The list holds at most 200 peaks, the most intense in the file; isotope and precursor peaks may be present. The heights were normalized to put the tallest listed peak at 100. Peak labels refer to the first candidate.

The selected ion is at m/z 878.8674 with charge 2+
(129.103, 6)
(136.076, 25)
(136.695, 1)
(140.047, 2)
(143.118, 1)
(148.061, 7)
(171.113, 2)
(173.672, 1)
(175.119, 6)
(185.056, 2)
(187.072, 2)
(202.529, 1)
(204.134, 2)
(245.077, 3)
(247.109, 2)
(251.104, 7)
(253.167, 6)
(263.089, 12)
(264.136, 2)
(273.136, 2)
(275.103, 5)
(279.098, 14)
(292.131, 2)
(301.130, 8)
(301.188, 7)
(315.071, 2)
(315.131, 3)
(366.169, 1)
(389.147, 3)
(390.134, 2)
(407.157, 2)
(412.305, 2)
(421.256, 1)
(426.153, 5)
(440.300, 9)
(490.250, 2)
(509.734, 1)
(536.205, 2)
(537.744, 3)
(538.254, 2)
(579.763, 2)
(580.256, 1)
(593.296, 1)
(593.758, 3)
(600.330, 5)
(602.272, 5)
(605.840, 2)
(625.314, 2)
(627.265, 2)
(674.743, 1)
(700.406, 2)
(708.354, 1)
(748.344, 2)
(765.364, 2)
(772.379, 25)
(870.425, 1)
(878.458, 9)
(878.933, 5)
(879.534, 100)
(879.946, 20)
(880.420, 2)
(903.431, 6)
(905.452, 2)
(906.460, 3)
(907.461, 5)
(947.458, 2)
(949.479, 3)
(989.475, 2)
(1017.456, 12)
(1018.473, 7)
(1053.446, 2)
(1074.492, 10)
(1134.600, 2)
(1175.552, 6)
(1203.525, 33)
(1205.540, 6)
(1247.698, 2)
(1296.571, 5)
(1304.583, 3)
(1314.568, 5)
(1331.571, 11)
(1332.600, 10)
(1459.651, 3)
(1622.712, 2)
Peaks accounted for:
148.06 → y1 +E
263.09 → y2 +D
426.15 → y3 +Y
440.30 → b4
600.33 → b5 +C[Carbamidomethyl]
772.38 → b7 +GD
903.43 → b8 +M
1017.46 → b9 +N
1074.49 → b10 +G
537.74 → b10^2+
1203.53 → b11 +E
602.27 → b11^2+
1331.57 → b12 +Q
245.08 → y2-H2O
536.21 → y4-H2O
253.17 → b2-NH3
593.76 → b11-NH3^2+
1314.57 → b12-NH3
412.31 → a4
143.12 → int. GL-CO
171.11 → int. GL
187.07 → int. GE
251.10 → int. YD-CO
264.14 → int. QY-CO
279.10 → int. YD
292.13 → int. QY
315.13 → int. GEQ
407.16 → int. QYD
136.08 → immonium Y
Likeliest peptide: LRGLC[Carbamidomethyl]GDMNGEQYDE - very high, 99%
Formula: C70H109N21O28S2; Error: +0.6 ppm; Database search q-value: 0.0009; Protein match: Vitellogenin (NEMVEDRAFT_v1g205229, A7S177); Location: 1451-1465; Taxon: Nematostella vectensis; Cleavage: one end was not made by the enzyme; Order not shown by the fragments: L1-L4, G6-D7

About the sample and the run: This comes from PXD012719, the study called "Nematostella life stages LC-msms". Species sampled: Nematostella vectensis. Eggs dejellied with cysteine; lysis in 8 M urea/ammonium bicarbonate, DTT/iodoacetamide, trypsin digestion, C18 StageTip desalting; nanoUHPLC 180-min gradient on 50 cm PepMap C18, Q Exactive Plus, data-dependent top-15 HCD. The sample was digested using trypsin. Charge deconvolution was applied to those fragments whose charge was readable.